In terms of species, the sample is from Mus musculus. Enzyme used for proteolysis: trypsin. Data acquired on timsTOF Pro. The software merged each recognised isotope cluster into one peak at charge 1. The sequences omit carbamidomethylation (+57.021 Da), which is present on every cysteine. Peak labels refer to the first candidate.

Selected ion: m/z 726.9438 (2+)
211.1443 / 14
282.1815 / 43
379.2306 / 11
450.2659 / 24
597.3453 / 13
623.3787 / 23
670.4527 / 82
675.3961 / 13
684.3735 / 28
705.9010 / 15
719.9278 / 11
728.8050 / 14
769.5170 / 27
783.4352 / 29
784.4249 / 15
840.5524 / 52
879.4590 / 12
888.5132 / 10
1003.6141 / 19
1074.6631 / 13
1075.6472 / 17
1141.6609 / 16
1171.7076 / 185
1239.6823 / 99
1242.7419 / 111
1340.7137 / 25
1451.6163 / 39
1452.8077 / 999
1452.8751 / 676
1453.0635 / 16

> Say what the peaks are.
670.4527: y5+
769.5170: y6+
840.5524: y7+
1003.6141: y8+
1074.6631: y9+
1171.7076: y10+
1242.7419: y11+
211.1443: b2+
282.1815: b3+
379.2306: b4+
450.2659: b5+
684.3735: b7+
783.4352: b8+
597.3453: b11++
1452.8751: precursor+

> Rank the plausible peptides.
PLAPAYAVPK(hib)VLK
Probability: 0.85
Other candidates: none found

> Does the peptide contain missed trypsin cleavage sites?
No, none.

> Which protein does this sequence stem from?
Acetyl-CoA acetyltransferase, mitochondrial (Acat1, Q8QZT1), residues 323 to 335.